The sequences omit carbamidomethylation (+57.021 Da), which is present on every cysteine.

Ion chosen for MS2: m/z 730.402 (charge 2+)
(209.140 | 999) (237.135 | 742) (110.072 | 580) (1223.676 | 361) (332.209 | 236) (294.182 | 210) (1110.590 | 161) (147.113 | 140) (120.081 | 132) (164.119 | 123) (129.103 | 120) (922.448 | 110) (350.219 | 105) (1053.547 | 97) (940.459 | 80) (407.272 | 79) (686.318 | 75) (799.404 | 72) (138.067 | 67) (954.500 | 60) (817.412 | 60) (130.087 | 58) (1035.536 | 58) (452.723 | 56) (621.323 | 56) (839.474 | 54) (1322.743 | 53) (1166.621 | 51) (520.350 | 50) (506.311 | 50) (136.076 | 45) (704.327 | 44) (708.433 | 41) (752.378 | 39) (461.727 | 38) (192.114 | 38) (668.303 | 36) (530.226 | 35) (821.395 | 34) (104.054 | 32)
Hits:
1) HVIGVDMSTIIFK (prob. 99%)
Chemical formula: C67H110N16O18S | Backbone bonds with an ion: 10 of 12 | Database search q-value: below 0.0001
Peak identities: 209.140 -> a2, 237.135 -> b2, 110.072 -> immonium H, 1223.676 -> y11, 332.209 -> b3-H2O, 294.182 -> y2, 1110.590 -> y10, 147.113 -> y1, 120.081 -> immonium F, 129.103 -> y1-H2O, 922.448 -> b9-H2O, 350.219 -> b3, 1053.547 -> b10, 940.459 -> b9, 954.500 -> y8, 130.087 -> y1-NH3, 1035.536 -> b10-H2O, 839.474 -> y7, 1322.743 -> y12, 1166.621 -> b11, 520.350 -> y4, 506.311 -> b5, 708.433 -> y6, 752.378 -> b7, 461.727 -> b9-H2O++, 821.395 -> b8-H2O, 104.054 -> immonium M

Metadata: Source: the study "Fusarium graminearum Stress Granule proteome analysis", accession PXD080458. Biological source: Fusarium graminearum. The sample: extract: stress granule-enriched fraction. The peptides result from digestion with trypsin. Tandem mass spectra were obtained on Q Exactive.